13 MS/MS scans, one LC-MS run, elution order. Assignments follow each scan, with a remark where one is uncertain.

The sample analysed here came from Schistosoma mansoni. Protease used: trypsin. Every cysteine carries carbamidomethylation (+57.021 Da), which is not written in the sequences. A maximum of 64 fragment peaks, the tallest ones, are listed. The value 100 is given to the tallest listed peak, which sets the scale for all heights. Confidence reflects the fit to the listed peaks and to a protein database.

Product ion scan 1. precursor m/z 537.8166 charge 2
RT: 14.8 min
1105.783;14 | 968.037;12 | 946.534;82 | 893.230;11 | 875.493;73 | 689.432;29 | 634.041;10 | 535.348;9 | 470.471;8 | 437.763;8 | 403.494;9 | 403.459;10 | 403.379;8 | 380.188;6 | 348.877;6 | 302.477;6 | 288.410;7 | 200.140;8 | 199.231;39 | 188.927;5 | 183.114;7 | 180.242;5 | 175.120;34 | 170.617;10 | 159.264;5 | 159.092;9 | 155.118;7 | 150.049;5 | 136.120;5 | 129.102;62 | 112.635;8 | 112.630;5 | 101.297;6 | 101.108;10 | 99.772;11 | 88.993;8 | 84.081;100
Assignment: KAADTSVVKR [good, 90%]
Modifications: none
Formula: C45H83N15O15
Ions assigned: K-NH3 immonium (84.081) | a1+ (101.108) | y1+ (175.120) | b2-NH3+ (183.114) | b2+ (200.140) | y6+ (689.432) | y8+ (875.493) | y9+ (946.534)

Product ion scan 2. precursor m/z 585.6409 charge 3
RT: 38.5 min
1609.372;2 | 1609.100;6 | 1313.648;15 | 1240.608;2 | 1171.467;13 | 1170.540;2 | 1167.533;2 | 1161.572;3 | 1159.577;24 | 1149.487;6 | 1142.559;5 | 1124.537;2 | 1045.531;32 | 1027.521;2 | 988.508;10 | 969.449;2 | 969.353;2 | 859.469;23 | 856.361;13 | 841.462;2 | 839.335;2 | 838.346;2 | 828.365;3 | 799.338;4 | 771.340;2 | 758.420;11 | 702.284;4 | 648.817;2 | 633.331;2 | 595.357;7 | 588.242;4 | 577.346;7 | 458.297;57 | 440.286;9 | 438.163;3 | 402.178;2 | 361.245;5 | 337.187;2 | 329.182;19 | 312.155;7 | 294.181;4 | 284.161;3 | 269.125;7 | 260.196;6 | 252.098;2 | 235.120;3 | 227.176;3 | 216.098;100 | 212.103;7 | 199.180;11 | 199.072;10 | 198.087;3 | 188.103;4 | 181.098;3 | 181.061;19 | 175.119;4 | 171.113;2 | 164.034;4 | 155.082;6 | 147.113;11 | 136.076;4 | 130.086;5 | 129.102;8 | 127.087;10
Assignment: SQIIGPNGETYHPTLK [firm, 99%]
Modifications: none
Formula: C78H123N21O25
Ions assigned: internal-GP-CO (127.087) | y1-H2O+ (129.102) | y1-NH3+ (130.086) | Y immonium (136.076) | y1+ (147.113) | internal-GP (155.082) | internal-IG (171.113) | a2+ (188.103) | b2-H2O+ (198.087) | b2-NH3+ (199.072) | internal-II-CO (199.180) | internal-PN (212.103) | b2+ (216.098) | internal-II (227.176) | internal-HP (235.120) | y2+ (260.196) | internal-GPN (269.125) | b3-NH3+ (312.155) | b3+ (329.182) | y3+ (361.245) | internal-TYH (402.178) | y4-H2O+ (440.286) | y4+ (458.297) | y5-H2O+ (577.346) | y5+ (595.357) | y12-NH3++ (648.817) | y6+ (758.420) | y7-H2O+ (841.462) | y7+ (859.469) | y8+ (988.508) | y9-H2O+ (1027.521) | y9+ (1045.531) | y10+ (1159.577) | y12+ (1313.648)

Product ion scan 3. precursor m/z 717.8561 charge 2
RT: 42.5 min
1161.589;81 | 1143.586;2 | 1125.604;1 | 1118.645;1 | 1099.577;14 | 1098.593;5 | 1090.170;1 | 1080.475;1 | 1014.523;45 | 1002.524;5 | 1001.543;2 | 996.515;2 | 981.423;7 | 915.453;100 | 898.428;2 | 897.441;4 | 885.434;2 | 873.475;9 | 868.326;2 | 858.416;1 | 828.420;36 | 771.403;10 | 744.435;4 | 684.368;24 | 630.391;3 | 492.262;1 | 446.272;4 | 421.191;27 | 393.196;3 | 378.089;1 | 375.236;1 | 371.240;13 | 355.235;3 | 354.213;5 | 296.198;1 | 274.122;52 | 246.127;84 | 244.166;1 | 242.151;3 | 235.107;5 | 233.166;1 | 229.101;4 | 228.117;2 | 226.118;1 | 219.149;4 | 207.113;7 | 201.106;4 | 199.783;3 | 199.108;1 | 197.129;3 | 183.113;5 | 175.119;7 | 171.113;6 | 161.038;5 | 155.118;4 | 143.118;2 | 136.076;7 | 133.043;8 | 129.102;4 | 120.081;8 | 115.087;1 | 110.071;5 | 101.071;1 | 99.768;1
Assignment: CIFVSGSPSEPVR [firm, 99%]
Modifications: only the fixed ones
Formula: C62H99N17O20S
Ions assigned: F immonium (120.081) | a1+ (133.043) | y1+ (175.119) | internal-PV (197.129) | a2+ (246.127) | b2+ (274.122) | y3-NH3+ (354.213) | y3+ (371.240) | a3+ (393.196) | b3+ (421.191) | y6+ (684.368) | y7+ (771.403) | y8+ (828.420) | y9-H2O+ (897.441) | y9-NH3+ (898.428) | y9+ (915.453) | y10-H2O+ (996.515) | y10+ (1014.523) | y11-H2O+ (1143.586) | y11+ (1161.589)

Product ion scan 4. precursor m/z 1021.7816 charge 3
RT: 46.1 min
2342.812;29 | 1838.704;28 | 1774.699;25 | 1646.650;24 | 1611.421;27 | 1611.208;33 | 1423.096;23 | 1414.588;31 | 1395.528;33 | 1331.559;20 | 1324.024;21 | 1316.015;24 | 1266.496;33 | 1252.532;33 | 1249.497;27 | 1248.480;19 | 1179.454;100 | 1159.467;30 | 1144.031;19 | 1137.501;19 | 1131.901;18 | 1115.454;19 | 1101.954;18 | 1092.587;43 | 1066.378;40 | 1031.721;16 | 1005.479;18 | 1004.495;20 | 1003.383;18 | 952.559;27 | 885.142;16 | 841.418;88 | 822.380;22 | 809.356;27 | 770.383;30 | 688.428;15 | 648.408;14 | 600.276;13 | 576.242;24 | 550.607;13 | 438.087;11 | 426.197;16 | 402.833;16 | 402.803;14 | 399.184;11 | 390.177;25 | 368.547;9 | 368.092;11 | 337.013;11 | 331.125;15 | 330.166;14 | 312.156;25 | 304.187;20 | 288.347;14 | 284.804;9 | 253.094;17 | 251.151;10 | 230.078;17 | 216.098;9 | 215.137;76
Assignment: TSM(ox)EFDHSDLSESNNQHLNNTNDLTIA [good, 90%]
Modifications: oxidation on M3
Formula: C124H191N37O52S
Ions assigned: y3+ (304.187) | internal-LSE-H2O (312.156) | internal-LSE (330.166) | internal-ESN (331.125) | b9+ (1066.378) | b19++ (1101.954) | b10-CH4SO+ (1115.454) | b10+ (1179.454) | b11-H2O+ (1248.480) | b11+ (1266.496) | b23++ (1324.024) | b12+ (1395.528) | b15-CH4SO+ (1646.650) | b16-CH4SO+ (1774.699) | b16+ (1838.704)

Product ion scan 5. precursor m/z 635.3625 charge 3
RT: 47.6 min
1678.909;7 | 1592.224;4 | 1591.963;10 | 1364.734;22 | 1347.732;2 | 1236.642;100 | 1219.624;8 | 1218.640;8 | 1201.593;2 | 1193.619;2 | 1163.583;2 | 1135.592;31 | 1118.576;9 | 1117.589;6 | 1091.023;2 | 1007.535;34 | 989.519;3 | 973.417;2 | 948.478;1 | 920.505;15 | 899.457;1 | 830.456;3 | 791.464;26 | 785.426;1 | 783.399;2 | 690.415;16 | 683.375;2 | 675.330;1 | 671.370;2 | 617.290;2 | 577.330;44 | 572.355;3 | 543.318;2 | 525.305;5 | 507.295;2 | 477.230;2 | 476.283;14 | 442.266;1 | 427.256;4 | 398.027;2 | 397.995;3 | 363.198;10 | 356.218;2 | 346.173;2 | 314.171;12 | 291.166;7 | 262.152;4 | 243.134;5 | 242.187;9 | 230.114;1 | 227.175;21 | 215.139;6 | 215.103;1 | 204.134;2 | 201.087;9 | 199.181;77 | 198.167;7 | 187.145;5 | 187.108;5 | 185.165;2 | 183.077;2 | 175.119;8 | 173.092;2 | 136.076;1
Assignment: IIEALKTQSETLTLTSR [firm, 99%]
Modifications: none
Formula: C82H146N22O29
Ions assigned: internal-EA-CO (173.092) | y1+ (175.119) | internal-EA-H2O (183.077) | internal-TL-CO (187.145) | a2+ (199.181) | internal-EA (201.087) | internal-TL (215.139) | b2+ (227.175) | internal-TQ (230.114) | internal-LK (242.187) | internal-IE (243.134) | y2+ (262.152) | internal-IEA (314.171) | y3-NH3+ (346.173) | b3+ (356.218) | y3+ (363.198) | b4+ (427.256) | internal-EALK (442.266) | y4+ (476.283) | y5+ (577.330) | y6+ (690.415) | y7+ (791.464) | y15-H2O++ (830.456) | y8+ (920.505) | y9-H2O+ (989.519) | y9+ (1007.535) | y10-H2O+ (1117.589) | y10-NH3+ (1118.576) | y10+ (1135.592) | y11-H2O+ (1218.640) | y11-NH3+ (1219.624) | y11+ (1236.642) | y12+ (1364.734)

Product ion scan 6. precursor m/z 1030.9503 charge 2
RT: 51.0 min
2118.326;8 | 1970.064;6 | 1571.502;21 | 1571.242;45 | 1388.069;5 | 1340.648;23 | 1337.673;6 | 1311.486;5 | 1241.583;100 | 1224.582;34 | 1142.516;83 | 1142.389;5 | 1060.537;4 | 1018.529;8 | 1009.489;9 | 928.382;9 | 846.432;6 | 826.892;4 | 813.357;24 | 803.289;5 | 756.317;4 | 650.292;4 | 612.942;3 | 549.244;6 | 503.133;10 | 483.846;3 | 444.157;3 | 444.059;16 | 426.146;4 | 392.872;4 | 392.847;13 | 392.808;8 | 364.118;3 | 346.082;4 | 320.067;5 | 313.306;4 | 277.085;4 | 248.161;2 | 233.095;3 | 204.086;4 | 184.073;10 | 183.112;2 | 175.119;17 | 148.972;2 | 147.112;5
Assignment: TDM(ox)ENNVVITDYTQMDR [firm, 99%]
Modifications: oxidation on M3
Formula: C83H133N23O34S2
Ions assigned: y1+ (175.119) | internal-M(ox)E (277.085) | b3+ (364.118) | y4+ (549.244) | y5+ (650.292) | b7-CH4SO+ (756.317) | b7-NH3+ (803.289) | y6+ (813.357) | y7+ (928.382) | y9+ (1142.516) | y10+ (1241.583) | y11+ (1340.648)

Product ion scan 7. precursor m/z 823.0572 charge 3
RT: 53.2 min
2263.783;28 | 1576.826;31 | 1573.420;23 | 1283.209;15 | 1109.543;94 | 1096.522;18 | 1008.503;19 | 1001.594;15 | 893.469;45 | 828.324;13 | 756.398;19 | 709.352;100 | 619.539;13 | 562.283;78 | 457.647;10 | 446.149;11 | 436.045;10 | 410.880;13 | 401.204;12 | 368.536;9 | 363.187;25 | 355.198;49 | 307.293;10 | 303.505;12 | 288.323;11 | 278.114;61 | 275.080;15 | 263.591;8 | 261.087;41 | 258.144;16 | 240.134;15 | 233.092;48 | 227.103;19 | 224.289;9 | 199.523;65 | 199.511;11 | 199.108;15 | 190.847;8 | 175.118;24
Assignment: YNCGNGGPAPEKLTDAIFAQSEK [good, 90%]
Modifications: only the fixed ones
Formula: C106H163N29O37S
Ions assigned: internal-PE-CO (199.108) | internal-PE (227.103) | y2-H2O+ (258.144) | b2-NH3+ (261.087) | internal-NC (275.080) | b2+ (278.114) | internal-PEK (355.198) | y3+ (363.187) | internal-LTDA (401.204) | internal-NCGN (446.149) | y5+ (562.283) | y6+ (709.352) | y8+ (893.469) | y9+ (1008.503) | b21++ (1096.522) | y10+ (1109.543) | y14+ (1576.826)

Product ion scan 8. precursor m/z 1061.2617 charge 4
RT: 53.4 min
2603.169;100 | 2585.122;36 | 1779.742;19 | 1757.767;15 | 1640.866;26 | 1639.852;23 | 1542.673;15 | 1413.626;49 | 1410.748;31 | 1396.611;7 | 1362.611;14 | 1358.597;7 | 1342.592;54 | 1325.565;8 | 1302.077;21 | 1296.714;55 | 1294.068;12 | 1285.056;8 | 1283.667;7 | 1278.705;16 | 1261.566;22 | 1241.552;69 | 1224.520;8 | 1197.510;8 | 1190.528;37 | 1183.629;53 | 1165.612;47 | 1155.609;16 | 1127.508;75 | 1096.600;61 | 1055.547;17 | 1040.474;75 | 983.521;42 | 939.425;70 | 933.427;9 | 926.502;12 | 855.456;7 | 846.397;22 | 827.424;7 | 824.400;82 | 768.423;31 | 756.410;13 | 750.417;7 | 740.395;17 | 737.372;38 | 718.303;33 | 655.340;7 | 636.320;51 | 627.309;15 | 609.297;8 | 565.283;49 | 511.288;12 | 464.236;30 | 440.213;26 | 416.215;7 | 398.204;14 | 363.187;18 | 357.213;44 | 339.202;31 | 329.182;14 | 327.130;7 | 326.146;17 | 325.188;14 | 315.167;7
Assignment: DKLPNSLSQISINTQPLNDYDKSQEATNSTDSTATTDTK [firm, 98%]
Modifications: none
Formula: C175H285N49O73
Ions assigned: internal-NSL (315.167) | internal-LPN (325.188) | internal-LSQ (329.182) | b3-H2O+ (339.202) | b3+ (357.213) | y3+ (363.187) | internal-SLSQ (416.215) | internal-PLND (440.213) | y4+ (464.236) | y5+ (565.283) | internal-PNSLSQ (627.309) | y6+ (636.320) | b6+ (655.340) | internal-PLNDYD (718.303) | y7+ (737.372) | b7-H2O+ (750.417) | b14++ (756.410) | b7+ (768.423) | y8+ (824.400) | b8+ (855.456) | y9+ (939.425) | b9+ (983.521) | y10+ (1040.474) | b10+ (1096.600) | y11+ (1127.508) | b11-H2O+ (1165.612) | b11+ (1183.629) | y12-NH3+ (1224.520) | y12+ (1241.552) | b12-H2O+ (1278.705) | b12+ (1296.714) | y24++ (1302.077) | y13-NH3+ (1325.565) | y13+ (1342.592) | y14-NH3+ (1396.611) | b13+ (1410.748) | y14+ (1413.626) | y15+ (1542.673) | b15+ (1639.852) | b15+ 13C (1640.866) | y17+ (1757.767) | y24-H2O+ (2585.122) | y24+ (2603.169)

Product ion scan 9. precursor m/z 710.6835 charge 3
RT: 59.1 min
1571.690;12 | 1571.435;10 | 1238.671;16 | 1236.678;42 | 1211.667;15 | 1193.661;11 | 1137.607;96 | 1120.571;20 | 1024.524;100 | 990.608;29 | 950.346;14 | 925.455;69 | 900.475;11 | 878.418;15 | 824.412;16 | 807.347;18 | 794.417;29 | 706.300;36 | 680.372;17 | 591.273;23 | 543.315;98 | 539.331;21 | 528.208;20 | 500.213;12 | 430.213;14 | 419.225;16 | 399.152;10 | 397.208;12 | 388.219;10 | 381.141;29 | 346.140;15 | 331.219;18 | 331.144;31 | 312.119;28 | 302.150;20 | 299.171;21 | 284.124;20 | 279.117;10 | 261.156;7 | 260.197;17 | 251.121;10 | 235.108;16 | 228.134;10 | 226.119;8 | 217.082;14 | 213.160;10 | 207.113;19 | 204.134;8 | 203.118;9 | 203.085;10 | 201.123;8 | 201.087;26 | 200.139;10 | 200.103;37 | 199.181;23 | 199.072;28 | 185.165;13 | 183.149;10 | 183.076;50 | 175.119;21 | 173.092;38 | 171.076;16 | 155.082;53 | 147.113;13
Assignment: EAESFMAQVIVMNHPGEIK [firm, 99%]
Modifications: none
Formula: C93H148N24O29S2
Ions assigned: y1+ (147.113) | internal-PG (155.082) | a2+ (173.092) | b2-H2O+ (183.076) | internal-VI-CO (185.165) | internal-ES-H2O (199.072) | internal-AQ (200.103) | internal-QV-CO (200.139) | b2+ (201.087) | internal-MA (203.085) | internal-SF-CO (207.113) | internal-VI (213.160) | internal-ES (217.082) | internal-QV (228.134) | internal-SF (235.108) | internal-FM-CO (251.121) | y2+ (260.197) | internal-FM (279.117) | internal-PGE (284.124) | internal-AQV (299.171) | b3-H2O+ (312.119) | internal-MAQ (331.144) | internal-PGEI (397.208) | b4-H2O+ (399.152) | internal-MAQV (430.213) | y5+ (543.315) | y6+ (680.372) | y7+ (794.417) | y8+ (925.455) | y9+ (1024.524) | y10+ (1137.607) | y11+ (1236.678)

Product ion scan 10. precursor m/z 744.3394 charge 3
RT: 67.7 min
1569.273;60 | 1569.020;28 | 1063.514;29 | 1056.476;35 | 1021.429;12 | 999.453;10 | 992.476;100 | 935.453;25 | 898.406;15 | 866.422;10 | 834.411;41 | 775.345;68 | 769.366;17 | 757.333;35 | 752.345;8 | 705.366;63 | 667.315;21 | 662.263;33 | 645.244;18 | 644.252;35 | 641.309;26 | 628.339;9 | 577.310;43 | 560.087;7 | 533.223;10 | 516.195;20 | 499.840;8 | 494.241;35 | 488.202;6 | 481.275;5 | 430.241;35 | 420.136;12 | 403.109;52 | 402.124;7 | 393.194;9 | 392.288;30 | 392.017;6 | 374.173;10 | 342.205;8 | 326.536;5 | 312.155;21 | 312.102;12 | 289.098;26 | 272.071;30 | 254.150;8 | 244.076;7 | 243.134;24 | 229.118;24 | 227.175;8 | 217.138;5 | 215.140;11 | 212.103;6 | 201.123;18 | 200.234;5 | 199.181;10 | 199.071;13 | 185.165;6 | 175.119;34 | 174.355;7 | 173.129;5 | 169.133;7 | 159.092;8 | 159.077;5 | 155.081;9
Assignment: QCMLEILDTAGTEQFTAM(ox)R [good, 90%]
Modifications: oxidation on M18
Formula: C92H151N25O33S3
Ions assigned: internal-GT (159.077) | y1+ (175.119) | internal-IL-CO (199.181) | internal-LD-CO (201.123) | internal-LE-CO (215.140) | internal-IL (227.175) | internal-LD (229.118) | internal-LE (243.134) | b2-NH3+ (272.071) | b2+ (289.098) | y5-H2O++ (312.155) | internal-ILD (342.205) | internal-MLE (374.173) | y3+ (393.194) | b3-H2O+ (402.124) | b3-NH3+ (403.109) | b3+ (420.136) | y4-CH4SO+ (430.241) | y4+ (494.241) | b4-NH3+ (516.195) | b4+ (533.223) | y5-CH4SO+ (577.310) | y5+ (641.309) | b5-H2O+ (644.252) | b5-NH3+ (645.244) | b5+ (662.263) | y6-CH4SO+ (705.366) | y6-NH3+ (752.345) | b6-H2O+ (757.333) | y6+ (769.366) | b6+ (775.345) | y7-CH4SO+ (834.411) | y7+ (898.406) | y8-CH4SO+ (935.453) | y9-CH4SO+ (992.476) | y8+ (999.453) | y9+ (1056.476) | y10-CH4SO+ (1063.514)

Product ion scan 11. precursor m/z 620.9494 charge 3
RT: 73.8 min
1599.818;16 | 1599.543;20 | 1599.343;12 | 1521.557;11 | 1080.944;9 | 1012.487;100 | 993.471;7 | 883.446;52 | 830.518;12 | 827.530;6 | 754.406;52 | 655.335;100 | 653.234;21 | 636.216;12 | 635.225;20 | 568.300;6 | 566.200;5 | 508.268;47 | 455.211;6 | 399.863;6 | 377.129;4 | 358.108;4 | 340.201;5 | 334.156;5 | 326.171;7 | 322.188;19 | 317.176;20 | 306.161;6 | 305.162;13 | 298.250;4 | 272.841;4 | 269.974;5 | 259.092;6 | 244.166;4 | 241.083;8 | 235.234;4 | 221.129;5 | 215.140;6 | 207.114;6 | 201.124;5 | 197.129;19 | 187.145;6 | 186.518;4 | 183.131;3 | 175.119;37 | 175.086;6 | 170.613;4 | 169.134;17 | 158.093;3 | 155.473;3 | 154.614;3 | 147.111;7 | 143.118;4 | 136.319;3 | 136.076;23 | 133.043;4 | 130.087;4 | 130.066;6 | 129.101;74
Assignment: CSFGNSPVEEVFWFR [firm, 99%]
Modifications: only the fixed ones
Formula: C86H117N21O24S
Ions assigned: a1+ (133.043) | y1-NH3+ (158.093) | internal-PV-CO (169.134) | y1+ (175.119) | internal-PV (197.129) | internal-EE-H2O (241.083) | internal-EE (259.092) | y2-NH3+ (305.162) | internal-FW-CO (306.161) | y2+ (322.188) | internal-PVE (326.171) | internal-FW (334.156) | b3-H2O+ (377.129) | internal-PVEE (455.211) | y3+ (508.268) | b5+ (566.200) | b6-H2O+ (635.225) | b6-NH3+ (636.216) | b6+ (653.234) | y4+ (655.335) | y5+ (754.406) | y6+ (883.446) | y7+ (1012.487)

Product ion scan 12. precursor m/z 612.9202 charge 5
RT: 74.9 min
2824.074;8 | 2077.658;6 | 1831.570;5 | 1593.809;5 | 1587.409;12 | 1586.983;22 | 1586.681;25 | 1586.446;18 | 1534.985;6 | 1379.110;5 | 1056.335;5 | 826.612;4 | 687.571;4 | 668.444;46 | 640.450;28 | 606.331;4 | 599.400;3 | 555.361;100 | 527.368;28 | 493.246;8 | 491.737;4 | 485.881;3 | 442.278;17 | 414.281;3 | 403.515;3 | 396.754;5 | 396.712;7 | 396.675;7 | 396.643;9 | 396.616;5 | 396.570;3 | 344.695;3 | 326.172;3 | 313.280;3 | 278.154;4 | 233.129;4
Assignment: SRVVLLPIDGSEHAERAFQWYLTNMK [tentative, 60%]; alternatively none of these [tentative, 40%]
Ions assigned: y2+ (278.154) | internal-PID (326.172) | a4+ (414.281) | b4+ (442.278) | y4+ (493.246) | a5+ (527.368) | b5+ (555.361) | y5+ (606.331) | a6+ (640.450) | b6+ (668.444)

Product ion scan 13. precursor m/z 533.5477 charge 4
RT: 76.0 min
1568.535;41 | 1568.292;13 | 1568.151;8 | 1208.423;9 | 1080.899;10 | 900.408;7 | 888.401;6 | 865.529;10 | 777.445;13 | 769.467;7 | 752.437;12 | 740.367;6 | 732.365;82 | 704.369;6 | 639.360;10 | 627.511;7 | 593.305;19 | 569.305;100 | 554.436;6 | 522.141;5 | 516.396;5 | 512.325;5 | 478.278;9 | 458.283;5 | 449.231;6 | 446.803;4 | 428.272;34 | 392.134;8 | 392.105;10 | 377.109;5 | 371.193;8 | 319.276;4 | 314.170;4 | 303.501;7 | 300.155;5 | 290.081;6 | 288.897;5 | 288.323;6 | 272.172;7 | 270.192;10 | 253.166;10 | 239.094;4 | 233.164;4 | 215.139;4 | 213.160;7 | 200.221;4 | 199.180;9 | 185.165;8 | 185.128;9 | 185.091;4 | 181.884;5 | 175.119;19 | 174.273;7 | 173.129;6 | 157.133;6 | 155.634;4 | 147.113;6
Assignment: LRPSDYFGEIALLLDRPR [good, 90%]
Modifications: none
Formula: C97H155N27O27
Ions assigned: internal-IA-CO (157.133) | y1+ (175.119) | internal-PS (185.091) | internal-IA (185.128) | b2-NH3+ (253.166) | b2+ (270.192) | y2+ (272.172) | internal-GEI (300.155) | internal-EIA (314.170) | internal-GEIA (371.193) | y3+ (428.272) | b5+ (569.305) | y5-NH3+ (639.360) | a6+ (704.369) | b6+ (732.365) | y6-NH3+ (752.437) | y6+ (769.467) | y7-NH3+ (865.529)